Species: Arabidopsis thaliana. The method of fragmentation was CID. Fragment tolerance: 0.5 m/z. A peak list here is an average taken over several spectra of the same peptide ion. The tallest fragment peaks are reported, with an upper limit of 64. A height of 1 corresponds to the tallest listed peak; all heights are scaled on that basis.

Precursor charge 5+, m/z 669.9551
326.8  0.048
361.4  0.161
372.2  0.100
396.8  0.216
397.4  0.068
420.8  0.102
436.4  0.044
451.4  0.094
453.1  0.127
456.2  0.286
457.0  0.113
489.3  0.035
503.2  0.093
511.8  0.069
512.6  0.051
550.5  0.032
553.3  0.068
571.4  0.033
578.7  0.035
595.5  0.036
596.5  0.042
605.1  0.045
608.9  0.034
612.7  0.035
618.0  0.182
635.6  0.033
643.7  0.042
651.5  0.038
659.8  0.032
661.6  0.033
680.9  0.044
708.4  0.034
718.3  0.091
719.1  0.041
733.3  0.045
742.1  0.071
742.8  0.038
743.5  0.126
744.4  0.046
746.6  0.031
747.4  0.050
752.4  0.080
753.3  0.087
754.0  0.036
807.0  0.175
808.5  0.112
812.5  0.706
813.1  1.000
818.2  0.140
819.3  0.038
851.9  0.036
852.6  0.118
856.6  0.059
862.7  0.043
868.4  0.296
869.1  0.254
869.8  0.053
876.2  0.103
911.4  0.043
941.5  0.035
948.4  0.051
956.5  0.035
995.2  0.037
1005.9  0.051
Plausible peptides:
- [iTRAQ8plex]-MC[Carbamidomethyl]M[Oxidation]PAPTVEQFVEAVTETVLANK[iTRAQ8plex]R, probability 60%
- [iTRAQ8plex]-M[Oxidation]C[Carbamidomethyl]MPAPTVEQFVEAVTETVLANK[iTRAQ8plex]R, probability 40%
The peaks do not settle the modification site.
Source protein: Branched-chain-amino-acid aminotransferase 3, chloroplastic (BCAT3, Q9M401) | Protein positions: 165-188 | Taxon: Arabidopsis thaliana
Fragment ions, assuming the first: 361.4: y3 2+, 372.2: b3 2+, 396.8: y4 2+, 420.8: b4 2+, 618.0: y8 2+, 743.5: b3, 744.4: b3 13C, 812.5: y19 3+, 818.2: y12 2+, 911.4: b5